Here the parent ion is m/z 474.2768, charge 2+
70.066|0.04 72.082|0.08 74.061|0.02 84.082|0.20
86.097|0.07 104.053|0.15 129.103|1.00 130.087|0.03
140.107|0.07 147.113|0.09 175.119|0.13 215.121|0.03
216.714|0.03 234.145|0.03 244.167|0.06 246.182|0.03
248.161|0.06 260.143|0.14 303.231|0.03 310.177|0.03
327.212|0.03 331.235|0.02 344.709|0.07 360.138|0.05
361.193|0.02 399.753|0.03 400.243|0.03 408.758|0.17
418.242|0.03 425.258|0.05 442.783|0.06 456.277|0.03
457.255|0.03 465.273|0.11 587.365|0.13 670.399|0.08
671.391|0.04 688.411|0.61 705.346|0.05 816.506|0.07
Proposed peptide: MKTGNKIR 0.98
Modified residues: none
Monoisotopic mass: 946.5382 Da
Precursor mass error: +0.9 ppm
Intensity explained: 52%
Measured neutral mass: 946.539 Da
Residues whose order the peaks leave open: G4-I7
Peak identities: immonium T 74.061, immonium K-NH3 84.082, immonium L/I 86.097, immonium M 104.053, y(1) 175.119, b(2) 260.143, y(6)^2 344.709, b(3) 361.193, y(7)-H2O^2 399.753, y(7)-NH3^2 400.243, y(7)^2 408.758, precursor-H2O^2 465.273, y(5) 587.365, y(6)-H2O 670.399, y(6)-NH3 671.391, y(6) 688.411, y(7) 816.506

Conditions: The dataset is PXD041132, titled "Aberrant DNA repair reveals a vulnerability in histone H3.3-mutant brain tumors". The sample is from Homo sapiens. Sample details: strain: U2OS; material: cells (histone gel bands from total extract). Enzyme: trypsin. The spectra come from Q Exactive HF, and fragmentation was by HCD.